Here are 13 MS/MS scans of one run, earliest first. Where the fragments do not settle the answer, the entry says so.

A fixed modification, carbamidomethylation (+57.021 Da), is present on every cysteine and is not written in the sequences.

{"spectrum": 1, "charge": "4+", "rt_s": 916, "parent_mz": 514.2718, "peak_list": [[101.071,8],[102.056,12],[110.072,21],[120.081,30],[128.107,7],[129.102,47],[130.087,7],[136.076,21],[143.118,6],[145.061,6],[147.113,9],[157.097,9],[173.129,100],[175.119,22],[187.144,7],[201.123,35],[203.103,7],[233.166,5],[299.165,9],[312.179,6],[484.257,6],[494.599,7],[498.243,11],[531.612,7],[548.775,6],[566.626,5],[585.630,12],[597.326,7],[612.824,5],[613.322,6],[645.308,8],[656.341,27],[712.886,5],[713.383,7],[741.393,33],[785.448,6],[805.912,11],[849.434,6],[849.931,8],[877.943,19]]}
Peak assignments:
175.119  y1 +R
597.326  y4 +HRE
299.165  y4(2+)
484.257  y7(2+) +QLE
548.775  y8(2+) +E
612.824  y9(2+) +K
656.341  y10(2+) +S
712.886  y11(2+) +L
741.393  y12(2+) +G
494.599  y12(3+)
805.912  y13(2+) +E
849.434  y14(2+) +S
566.626  y14(3+)
877.943  y15(2+) +G
585.630  y15(3+)
201.123  b2 +SL
173.129  a2
129.102  int VG-28
145.061  int GS
157.097  int VG
101.071  immonium Q
102.056  immonium E
110.072  immonium H
613.322  y9(2+) 13C
713.383  y11(2+) 13C
849.931  y14(2+) 13C
Best hit: SLVGSEGLSKEQLEHRER [99%]
Monoisotopic mass: 2053.0552 Da; Protein's organism: Homo sapiens; Order not fixed by the main ion series: S1-L2, Q12-E14, H15-E17

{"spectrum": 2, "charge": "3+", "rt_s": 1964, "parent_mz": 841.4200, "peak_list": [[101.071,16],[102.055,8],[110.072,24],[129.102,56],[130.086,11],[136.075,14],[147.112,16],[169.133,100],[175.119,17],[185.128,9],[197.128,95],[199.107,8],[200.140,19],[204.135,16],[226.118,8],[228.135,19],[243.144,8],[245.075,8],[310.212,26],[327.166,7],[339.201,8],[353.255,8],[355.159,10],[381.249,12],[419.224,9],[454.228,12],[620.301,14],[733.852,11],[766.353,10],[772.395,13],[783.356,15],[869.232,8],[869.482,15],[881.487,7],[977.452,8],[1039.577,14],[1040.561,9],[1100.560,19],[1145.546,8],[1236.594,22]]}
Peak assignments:
147.112  y1 +K
204.135  y2 +G
419.224  y4 +SQ
620.301  y6 +SN
783.356  y7 +Y
1236.594  y11
197.128  b2 +PV
310.212  b3 +I
381.249  b4 +A
129.102  y1-18
130.086  y1-17
169.133  a2
353.255  a4
185.128  int IA
200.140  int NI-28
228.135  int NI
454.228  int PENI
101.071  immonium Q
102.055  immonium E
110.072  immonium H
136.075  immonium Y
Best hit: PVIAAAQNQQQHPENIYSNSQGK [90%]
Monoisotopic mass: 2521.2310 Da; Protein's organism: Homo sapiens; Order not fixed by the main ion series: P1-V2, A5-H12, P13-I16, S18-N19, S20-Q21

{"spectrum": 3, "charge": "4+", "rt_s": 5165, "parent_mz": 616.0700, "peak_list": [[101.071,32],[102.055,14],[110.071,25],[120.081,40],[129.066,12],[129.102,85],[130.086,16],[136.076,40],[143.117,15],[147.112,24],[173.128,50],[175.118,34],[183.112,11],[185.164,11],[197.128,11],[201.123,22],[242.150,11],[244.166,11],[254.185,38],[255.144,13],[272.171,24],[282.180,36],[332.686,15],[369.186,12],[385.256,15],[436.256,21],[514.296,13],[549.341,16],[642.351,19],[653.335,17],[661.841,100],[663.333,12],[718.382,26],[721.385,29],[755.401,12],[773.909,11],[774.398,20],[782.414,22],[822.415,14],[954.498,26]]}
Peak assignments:
175.118  y1 +R
272.171  y2 +P
385.256  y3 +L
514.296  y4 +E
642.351  y5 +Q
954.498  y8 +PSQ
661.841  y11(2+) +PRD
718.382  y12(2+) +I
782.414  y13(2+) +Q
255.144  y2-17
653.335  y11-17(2+)
369.186  int PRD
101.071  immonium Q
102.055  immonium E
Best hit: (ac)-M(ox)VVPGLDGAQIPRDPSQQELPR [90%]
Monoisotopic mass: 2460.2431 Da; Protein's organism: Homo sapiens; Order not fixed by the main ion series: M1-A9, P12-D14, P15-Q17

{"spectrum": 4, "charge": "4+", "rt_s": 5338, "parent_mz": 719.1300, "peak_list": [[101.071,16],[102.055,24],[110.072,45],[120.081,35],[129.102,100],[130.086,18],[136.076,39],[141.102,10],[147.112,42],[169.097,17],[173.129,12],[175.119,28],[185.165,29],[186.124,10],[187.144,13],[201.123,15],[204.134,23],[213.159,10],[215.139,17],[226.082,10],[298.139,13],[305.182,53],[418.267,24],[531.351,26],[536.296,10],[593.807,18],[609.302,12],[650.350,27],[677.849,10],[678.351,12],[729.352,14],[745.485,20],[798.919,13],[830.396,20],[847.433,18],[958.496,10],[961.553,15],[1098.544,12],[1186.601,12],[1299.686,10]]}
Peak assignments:
147.112  y1 +K
204.134  y2 +G
305.182  y3 +T
418.267  y4 +I
531.351  y5 +I
745.485  y7 +TI
961.553  y9 +SE
729.352  b6
830.396  b7 +T
958.496  b8 +K
536.296  b9(2+) +I
1186.601  b10 +D
593.807  b10(2+)
1299.686  b11 +L
650.350  b11(2+)
798.919  b14(2+) +PAE
129.102  y1-18
130.086  y1-17
186.124  y2-18
201.123  y4-17(2+)
847.433  b15-17(2+)
141.102  int PA-28
169.097  int PA
187.144  int TI-28
215.139  int TI
298.139  int PAE
102.055  immonium E
Best hit: IREESNTKIDLPAENSNSETIIITGK as its M+1 isotope [90%]
Monoisotopic mass: 2871.4825 Da; Protein's organism: Homo sapiens; Order not fixed by the main ion series: I1-N6, P12-E14, N15-N17, S18-E19, T20-I21

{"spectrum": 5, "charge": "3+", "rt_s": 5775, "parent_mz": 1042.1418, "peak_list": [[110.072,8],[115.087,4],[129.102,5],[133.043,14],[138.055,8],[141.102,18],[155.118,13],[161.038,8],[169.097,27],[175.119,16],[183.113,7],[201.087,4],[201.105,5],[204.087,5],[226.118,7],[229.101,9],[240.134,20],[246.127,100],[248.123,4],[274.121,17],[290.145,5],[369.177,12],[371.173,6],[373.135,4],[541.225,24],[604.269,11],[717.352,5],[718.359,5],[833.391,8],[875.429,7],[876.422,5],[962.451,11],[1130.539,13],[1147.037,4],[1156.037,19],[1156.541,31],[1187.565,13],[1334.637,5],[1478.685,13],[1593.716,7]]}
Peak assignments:
175.119  y1 +R
290.145  y2 +D
604.269  y5 +GQE
717.352  y6 +L
875.429  y8 +GT
962.451  y9 +S
1130.539  y11 +PA
1187.565  y12 +G
1334.637  y13 +F
1478.685  y15 +GS
1593.716  y16 +D
1156.037  y23(2+)
274.121  b2 +CL
371.173  b3 +P
1147.037  y23-18(2+)
133.043  a1
246.127  a2
141.102  int PA-28
169.097  int PA
201.087  int AE
226.118  int PQ
240.134  int PAA
369.177  int PAAE
373.135  int QED
541.225  int PAAEGD
110.072  immonium H
1156.541  y23(2+) 13C
Best hit: CLPAAEGDPQGQGLHDGSFGPASGTLGQEDR [90%]
Monoisotopic mass: 3123.3952 Da; Protein's organism: Homo sapiens; Order not fixed by the main ion series: C1-L2, A4-D8, P9-H15, G17-S18, P21-A22, G24-T25, G27-E29

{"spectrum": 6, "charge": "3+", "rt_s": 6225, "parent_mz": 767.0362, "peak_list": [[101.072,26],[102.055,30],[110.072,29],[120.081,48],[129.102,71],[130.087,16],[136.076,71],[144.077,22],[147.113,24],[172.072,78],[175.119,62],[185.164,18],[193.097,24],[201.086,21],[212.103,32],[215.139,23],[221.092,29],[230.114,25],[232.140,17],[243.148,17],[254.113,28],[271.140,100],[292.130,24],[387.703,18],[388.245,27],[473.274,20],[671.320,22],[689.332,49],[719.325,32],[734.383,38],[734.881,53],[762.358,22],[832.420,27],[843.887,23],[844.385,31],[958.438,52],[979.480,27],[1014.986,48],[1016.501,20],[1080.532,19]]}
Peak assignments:
175.119  y1 +R
232.140  y2 +G
388.245  y3 +R
689.332  y6 +GED
762.358  y14(2+)
843.887  y15(2+) +Y
958.438  y17(2+) +TQ
1014.986  y18(2+) +I
172.072  b2 +NG
271.140  b3 +V
671.320  y6-18
254.113  b3-17
1016.501  b10-17
144.077  a2
243.148  a3
201.086  int EA
212.103  int TQ-18
215.139  int IT
230.114  int TQ
292.130  int QY
101.072  immonium Q
102.055  immonium E
136.076  immonium Y
844.385  y15(2+) 13C
Best hit: NGVITQYSVAYEAVDGEDRGR [90%]
Monoisotopic mass: 2298.0877 Da; Protein's organism: Homo sapiens; Order not fixed by the main ion series: N1-G2, T5-Q6, S8-D15, G16-D18

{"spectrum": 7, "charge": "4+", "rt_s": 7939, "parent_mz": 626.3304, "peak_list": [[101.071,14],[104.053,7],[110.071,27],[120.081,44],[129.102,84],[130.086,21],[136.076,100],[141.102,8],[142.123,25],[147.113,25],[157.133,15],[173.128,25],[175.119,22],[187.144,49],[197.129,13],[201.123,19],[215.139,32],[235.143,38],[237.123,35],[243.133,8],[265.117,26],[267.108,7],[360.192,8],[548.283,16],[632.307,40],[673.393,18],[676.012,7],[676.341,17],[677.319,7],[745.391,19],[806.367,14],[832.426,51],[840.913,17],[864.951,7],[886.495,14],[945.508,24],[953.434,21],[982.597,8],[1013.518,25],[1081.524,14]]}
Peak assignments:
175.119  y1 +R
632.307  y6
745.391  y7 +L
832.426  y8 +S
945.508  y9 +I
864.951  y15(2+)
1013.518  y18(2+) +PAE
676.012  y18(3+)
215.139  b2 +IT
197.129  b2-18
360.192  b3-18
187.144  a2
173.128  int IS-28
201.123  int IS
237.123  int TY-28
243.133  int LE
265.117  int TY
267.108  int EH
548.283  int PAEHL
677.319  int PAEHLE
101.071  immonium Q
110.071  immonium H
120.081  immonium F
136.076  immonium Y
Best hit: ITYVPAEHLEEFKISLGQQSGR [90%]
Monoisotopic mass: 2501.2914 Da; Protein's organism: Homo sapiens; Order not fixed by the main ion series: I1-T2, Y3-V4, P5-E7, H8-K13, G17-G21

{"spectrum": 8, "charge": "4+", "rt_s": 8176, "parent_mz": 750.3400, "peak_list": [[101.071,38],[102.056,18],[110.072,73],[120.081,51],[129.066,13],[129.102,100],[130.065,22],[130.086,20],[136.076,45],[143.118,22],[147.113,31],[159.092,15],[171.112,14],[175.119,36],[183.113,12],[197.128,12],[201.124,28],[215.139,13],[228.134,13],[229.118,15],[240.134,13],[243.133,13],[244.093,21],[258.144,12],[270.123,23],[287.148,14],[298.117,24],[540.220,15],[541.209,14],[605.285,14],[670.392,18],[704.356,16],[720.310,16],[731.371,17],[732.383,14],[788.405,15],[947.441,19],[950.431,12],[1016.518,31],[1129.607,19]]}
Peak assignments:
147.113  y1 +K
605.285  y5
720.310  y6 +D
947.441  y8 +NL
950.431  y16(2+)
129.102  y1-18
130.086  y1-17
258.144  y2-17
298.117  b2-17
540.220  b4-18
541.209  b4-17
101.071  a1
287.148  a2
102.056  immonium E
110.072  immonium H
136.076  immonium Y
159.092  immonium W
Best hit: QWQDLQ(deam)GEIEAHTDVYHNLDENSQK [40%] or QWQDLQGEIEAHTDVYHNLDENSQK as its M+1 isotope [10%] or other [50%]
The 1 Da shift has two readings: isotope or deamidation.

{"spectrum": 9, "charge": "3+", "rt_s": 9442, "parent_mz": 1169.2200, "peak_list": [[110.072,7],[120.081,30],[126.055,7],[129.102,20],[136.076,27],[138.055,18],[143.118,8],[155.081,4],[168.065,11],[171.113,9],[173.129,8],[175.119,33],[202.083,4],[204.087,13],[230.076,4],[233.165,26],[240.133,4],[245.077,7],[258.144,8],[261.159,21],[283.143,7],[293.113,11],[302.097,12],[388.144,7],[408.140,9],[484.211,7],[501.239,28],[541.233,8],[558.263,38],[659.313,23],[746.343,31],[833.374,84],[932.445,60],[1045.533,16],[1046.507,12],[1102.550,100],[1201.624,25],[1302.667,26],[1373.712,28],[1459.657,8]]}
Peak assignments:
175.119  y1 +R
501.239  y5
558.263  y6 +G
659.313  y7 +T
746.343  y8 +S
833.374  y9 +S
932.445  y10 +V
1045.533  y11 +L
1102.550  y12 +G
1201.624  y13 +V
1302.667  y14 +T
1373.712  y15 +A
261.159  b2 +LF
1459.657  b13
484.211  y5-17
541.233  y6-17
233.165  a2
143.118  int VA-28
155.081  int GP
171.113  int VA
202.083  int SN
230.076  int ND
240.133  int EK-18
245.077  int ED
258.144  int EK
293.113  int YE
302.097  int EDG
388.144  int ASND
408.140  int YED
120.081  immonium F
136.076  immonium Y
Best hit: LFYEDGSGEKSFVASNDEGVATVGLVSSTGPGGDR as its M+1 isotope [90%]
Monoisotopic mass: 3503.6329 Da; Protein's organism: Homo sapiens; Order not fixed by the main ion series: L1-F2, Y3-V13, A14-V20, P31-D34

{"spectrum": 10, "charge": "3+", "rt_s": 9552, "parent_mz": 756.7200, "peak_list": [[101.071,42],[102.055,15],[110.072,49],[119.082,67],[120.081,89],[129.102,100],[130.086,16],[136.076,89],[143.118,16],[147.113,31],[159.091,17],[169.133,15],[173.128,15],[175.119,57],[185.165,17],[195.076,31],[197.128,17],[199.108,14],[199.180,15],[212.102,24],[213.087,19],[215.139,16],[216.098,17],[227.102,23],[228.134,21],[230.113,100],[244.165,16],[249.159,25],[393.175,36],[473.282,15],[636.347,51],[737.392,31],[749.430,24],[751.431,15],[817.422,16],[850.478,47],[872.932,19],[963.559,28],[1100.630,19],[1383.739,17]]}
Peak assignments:
175.119  y1 +R
636.347  y5
737.392  y6 +T
850.478  y7 +L
963.559  y8 +L
1100.630  y9 +H
1383.739  y12 +GPE
817.422  y14(2+) +SY
230.113  b2 +TQ
393.175  b3 +Y
473.282  y8-18(2+)
872.932  y15-17(2+)
212.102  b2-18
213.087  b2-17
197.128  int LT-18
199.108  int PE-28
215.139  int LT
216.098  int QS
227.102  int PE
228.134  int NL
101.071  immonium Q
102.055  immonium E
110.072  immonium H
120.081  immonium F
136.076  immonium Y
Best hit: TQYLQSYGPEHLLTFSNLR as its M+1 isotope [90%]
Monoisotopic mass: 2266.1382 Da; Protein's organism: Homo sapiens; Order not fixed by the main ion series: T1-Q2, L4-Q5, S6-Y7, G8-E10, F15-L18

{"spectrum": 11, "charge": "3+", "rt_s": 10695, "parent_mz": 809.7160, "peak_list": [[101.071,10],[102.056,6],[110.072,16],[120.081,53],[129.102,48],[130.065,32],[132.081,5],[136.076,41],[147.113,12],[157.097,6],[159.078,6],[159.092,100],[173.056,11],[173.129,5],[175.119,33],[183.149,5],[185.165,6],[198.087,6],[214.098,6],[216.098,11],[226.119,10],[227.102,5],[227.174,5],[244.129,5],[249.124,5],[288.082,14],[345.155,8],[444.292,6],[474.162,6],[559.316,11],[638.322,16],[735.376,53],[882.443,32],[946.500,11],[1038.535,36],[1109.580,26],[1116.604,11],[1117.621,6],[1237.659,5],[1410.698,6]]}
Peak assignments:
175.119  y1 +R
638.322  y5
735.376  y6 +P
882.443  y7 +F
1038.535  y9 +GV
1109.580  y10 +A
1237.659  y11 +K
173.056  b2 +DG
288.082  b3 +D
474.162  b4 +W
129.102  int VG-28
157.097  int VG
244.129  int DK
345.155  int WTG
120.081  immonium F
136.076  immonium Y
159.092  immonium W
Best hit: DGDWWTGTVGDKAGVFPSNYVR [90%]
Monoisotopic mass: 2426.1291 Da; Protein's organism: Homo sapiens; Order not fixed by the main ion series: D1-G2, W5-D11, G14-V15, S18-V21

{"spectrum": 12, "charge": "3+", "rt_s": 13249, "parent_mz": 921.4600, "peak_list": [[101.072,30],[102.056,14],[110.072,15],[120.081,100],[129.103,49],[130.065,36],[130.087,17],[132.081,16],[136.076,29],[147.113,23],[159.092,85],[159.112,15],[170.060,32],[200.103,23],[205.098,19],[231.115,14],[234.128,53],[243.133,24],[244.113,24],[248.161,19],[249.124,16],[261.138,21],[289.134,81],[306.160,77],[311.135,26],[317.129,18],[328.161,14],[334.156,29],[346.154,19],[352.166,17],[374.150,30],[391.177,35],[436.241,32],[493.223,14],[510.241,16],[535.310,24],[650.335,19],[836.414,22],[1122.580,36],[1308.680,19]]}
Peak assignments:
147.113  y1 +K
248.161  y2 +T
436.241  y4 +ST
535.310  y5 +V
650.335  y6 +D
836.414  y7 +W
1122.580  y10 +GTK
1308.680  y12 +SV
334.156  b2 +WF
391.177  b3 +G
129.103  y1-18
130.087  y1-17
306.160  a2
200.103  int AQ
205.098  int FG
243.133  int LE
328.161  int AQQ
352.166  int FGF
101.072  immonium Q
102.056  immonium E
120.081  immonium F
159.092  immonium W
Best hit: WFGFLEAQQAFQSVGTKWDVSTTK as its M+1 isotope [90%]
Monoisotopic mass: 2760.3548 Da; Protein's organism: Homo sapiens; Order not fixed by the main ion series: W1-F2, F4-Q12, S13-V14, G15-K17, S21-T22

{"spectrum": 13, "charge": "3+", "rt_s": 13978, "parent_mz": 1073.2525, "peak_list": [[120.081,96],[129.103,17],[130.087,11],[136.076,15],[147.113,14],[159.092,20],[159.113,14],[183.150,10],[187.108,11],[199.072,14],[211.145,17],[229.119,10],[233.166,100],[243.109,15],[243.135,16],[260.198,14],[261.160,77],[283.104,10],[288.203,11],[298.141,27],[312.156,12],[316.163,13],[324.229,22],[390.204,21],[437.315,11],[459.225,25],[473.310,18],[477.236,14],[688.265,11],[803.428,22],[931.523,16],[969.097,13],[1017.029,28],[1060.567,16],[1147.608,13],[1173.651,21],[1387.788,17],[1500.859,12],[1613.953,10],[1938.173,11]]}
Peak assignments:
147.113  y1 +K
260.198  y2 +I
473.310  y4 +NV
803.428  y7 +SQD
931.523  y8 +K
1060.567  y9 +E
1173.651  y10 +L
1387.788  y12 +TL
1500.859  y13 +L
1613.953  y14 +L
969.097  y17(2+) +PLL
261.160  b2 +FL
390.204  b3 +E
477.236  b4 +S
129.103  y1-18
130.087  y1-17
459.225  b4-18
233.166  a2
159.113  int SV-28
183.150  int PL-28
187.108  int SV
211.145  int PL
229.119  int VE
243.109  int NQ
243.135  int LE
324.229  int PLL
437.315  int PLLL
120.081  immonium F
136.076  immonium Y
Best hit: FLESVEGNQNYPLLLLTLLEKSQDNVIK [99%]
Monoisotopic mass: 3216.7282 Da; Protein's organism: Homo sapiens; Order not fixed by the main ion series: F1-L2, V5-Y11, P12-L14, T17-L18, S22-D24, N25-V26

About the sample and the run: The sample was taken from Homo sapiens. Digestion protease: trypsin. Precursors were fragmented using HCD.